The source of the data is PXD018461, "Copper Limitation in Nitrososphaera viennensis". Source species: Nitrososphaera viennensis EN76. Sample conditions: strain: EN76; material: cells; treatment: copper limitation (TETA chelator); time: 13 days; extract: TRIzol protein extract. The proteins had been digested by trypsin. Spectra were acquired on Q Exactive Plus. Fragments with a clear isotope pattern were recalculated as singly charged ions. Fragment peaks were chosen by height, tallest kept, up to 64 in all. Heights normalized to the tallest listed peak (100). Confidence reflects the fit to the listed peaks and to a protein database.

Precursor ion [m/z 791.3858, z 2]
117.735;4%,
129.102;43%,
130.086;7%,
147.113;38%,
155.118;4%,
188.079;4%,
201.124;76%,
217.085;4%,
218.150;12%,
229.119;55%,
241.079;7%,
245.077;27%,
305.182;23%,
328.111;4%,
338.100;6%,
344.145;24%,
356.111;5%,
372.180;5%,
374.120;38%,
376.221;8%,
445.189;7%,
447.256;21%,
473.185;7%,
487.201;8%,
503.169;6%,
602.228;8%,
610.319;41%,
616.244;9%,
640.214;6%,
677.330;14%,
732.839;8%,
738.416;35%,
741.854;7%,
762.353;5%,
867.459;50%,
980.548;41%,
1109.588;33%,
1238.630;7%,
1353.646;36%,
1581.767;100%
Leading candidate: VEDEELEKYAASAK
How sure: 99%
Alternative assignments: none
Mods: none | Calculated monoisotopic mass: 1580.7570 Da | Precursor error: +0.0 ppm | Explained intensity: 92% | Bonds covered: 13 of 13 | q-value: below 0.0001 | Organism: Nitrososphaera viennensis
Explained peaks: 129.102: y1-H2O | 130.086: y1-NH3 | 147.113: y1 | 201.124: a2 | 218.150: y2 | 229.119: b2 | 245.077: internal ED | 305.182: y3 | 344.145: b3 | 356.111: internal EDE-H2O | 374.120: internal EDE | 376.221: y4 | 447.256: y5 | 473.185: b4 | 487.201: internal DEEL | 602.228: b5 | 610.319: y6 | 677.330: y12^2+ | 732.839: y13-H2O^2+ | 738.416: y7 | 741.854: y13^2+ | 867.459: y8 | 980.548: y9 | 1109.588: y10 | 1238.630: y11 | 1353.646: y12 | 1581.767: parent